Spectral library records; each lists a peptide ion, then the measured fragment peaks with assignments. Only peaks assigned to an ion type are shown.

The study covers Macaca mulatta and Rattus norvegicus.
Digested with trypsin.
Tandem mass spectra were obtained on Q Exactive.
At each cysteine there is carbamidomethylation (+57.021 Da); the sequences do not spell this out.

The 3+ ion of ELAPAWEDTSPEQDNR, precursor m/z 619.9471
159.091	153	imm(W)
175.119	377	y_1+
215.139	287	a_2+
225.123	71	b_2-H2O+
243.133	166	b_2+
289.161	419	y_2+
355.178	129	internal PAW
379.674	285	y_6++
404.191	72	y_3+
464.252	75	b_5-H2O+
470.188	87	internal PEQD
484.218	140	internal PAWE
532.249	311	y_4+
599.243	167	internal PAWED
661.286	225	y_5+
668.338	56	b_6+
741.321	57	y_6-NH3+
758.341	999	y_6+
845.373	192	y_7+
946.423	102	y_8+
1061.441	119	y_9+
1190.494	89	y_10+
Posterior probability: 0.99

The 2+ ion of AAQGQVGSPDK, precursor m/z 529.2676
84.045	408	imm(Q-NH3)
84.081	536	imm(K-NH3)
88.040	48	imm(D)
101.071	999	imm(Q)
115.086	328	a_2+
129.102	369	y_1-H2O+
130.086	59	y_1-NH3+
143.081	425	b_2+
147.112	280	y_1+
262.139	72	y_2+
271.138	66	b_3+
341.181	65	y_3-H2O+
359.191	443	y_3+
446.224	72	y_4+
449.222	207	y_9-H2O++
485.238	62	y_5-H2O+
503.246	409	y_5+
520.756	61	precursor-NH3++
602.315	303	y_6+
787.387	431	y_8+
898.419	87	y_9-NH3+
915.469	51	y_9+
Posterior probability: 0.99